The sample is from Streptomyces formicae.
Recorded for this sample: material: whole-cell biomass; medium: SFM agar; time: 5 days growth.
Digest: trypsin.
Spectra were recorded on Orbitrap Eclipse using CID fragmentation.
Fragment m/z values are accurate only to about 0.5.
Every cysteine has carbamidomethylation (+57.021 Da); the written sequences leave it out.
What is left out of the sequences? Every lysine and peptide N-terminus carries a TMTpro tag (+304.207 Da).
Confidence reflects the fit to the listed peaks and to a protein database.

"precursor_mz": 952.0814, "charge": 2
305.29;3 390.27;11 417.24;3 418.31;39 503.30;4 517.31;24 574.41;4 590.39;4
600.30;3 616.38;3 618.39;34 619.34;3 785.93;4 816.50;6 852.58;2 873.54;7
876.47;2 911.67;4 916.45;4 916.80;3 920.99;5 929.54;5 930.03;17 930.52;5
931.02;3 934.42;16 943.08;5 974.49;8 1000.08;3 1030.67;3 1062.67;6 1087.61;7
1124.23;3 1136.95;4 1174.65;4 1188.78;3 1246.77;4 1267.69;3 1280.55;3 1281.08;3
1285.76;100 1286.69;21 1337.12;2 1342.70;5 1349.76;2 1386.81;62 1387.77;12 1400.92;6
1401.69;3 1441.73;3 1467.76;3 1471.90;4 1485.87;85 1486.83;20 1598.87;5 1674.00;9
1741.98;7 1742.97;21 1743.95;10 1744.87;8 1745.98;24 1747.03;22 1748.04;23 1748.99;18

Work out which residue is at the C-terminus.
R (arginine).

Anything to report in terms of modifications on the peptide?
Negative.

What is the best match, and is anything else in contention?
IVTPTLTGSLLAGVTR (confidence 99%)

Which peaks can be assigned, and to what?
- a1, 390.27
- b1, 418.31
- y5, 503.30
- b2, 517.31
- a3, 590.39
- b3-H2O, 600.30
- y6, 616.38
- b3, 618.39
- b3 13C, 619.34
- y9, 873.54
- b6-H2O, 911.67
- b6, 929.54
- precursor-H2O++, 943.08
- y10, 974.49
- b7, 1030.67
- b9, 1174.65
- y12, 1188.78
- y13-H2O, 1267.69
- y13, 1285.76
- y13 13C, 1286.69
- y14, 1386.81
- y14 13C, 1387.77
- b11, 1400.92
- b12, 1471.90
- y15, 1485.87
- y15 13C, 1486.83